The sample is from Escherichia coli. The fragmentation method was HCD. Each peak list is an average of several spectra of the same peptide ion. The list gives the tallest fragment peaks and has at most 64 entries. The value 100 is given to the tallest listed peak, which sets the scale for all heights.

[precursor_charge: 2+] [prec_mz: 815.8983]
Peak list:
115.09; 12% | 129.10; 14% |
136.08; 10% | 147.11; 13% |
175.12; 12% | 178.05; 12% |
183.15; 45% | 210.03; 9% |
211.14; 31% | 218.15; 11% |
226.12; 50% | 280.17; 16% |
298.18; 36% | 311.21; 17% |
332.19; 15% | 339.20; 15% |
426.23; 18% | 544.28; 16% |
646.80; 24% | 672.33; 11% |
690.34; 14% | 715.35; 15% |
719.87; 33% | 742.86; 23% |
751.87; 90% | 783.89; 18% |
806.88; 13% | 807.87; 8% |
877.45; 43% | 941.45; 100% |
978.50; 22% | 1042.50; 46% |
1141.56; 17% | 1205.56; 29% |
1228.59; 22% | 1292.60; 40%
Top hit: GAPLSYTPEHM(ox)VNAK - 0.99
Elemental formula: C71H111N19O23S
Explained intensity: 89%
Order not shown by the fragments: G1-A2, P8-E9, H10-V12
Fragment assignments:
129.10,y1-18
136.08,imm(Y)
147.11,y1
183.15,internal-PL-28
211.14,internal-PL
218.15,y2
226.12,b3
280.17,internal-PLS-18
298.18,internal-PLS
311.21,a4
332.19,y3
339.20,b4
426.23,b5
646.80,y11^2
672.33,b7-18
690.34,b7
715.35,y6
719.87,y13-64^2
751.87,y13^2
783.89,p-64^2
877.45,y8-64
941.45,y8
978.50,y9-64
1042.50,y9
1141.56,y10-64
1205.56,y10
1228.59,y11-64
1292.60,y11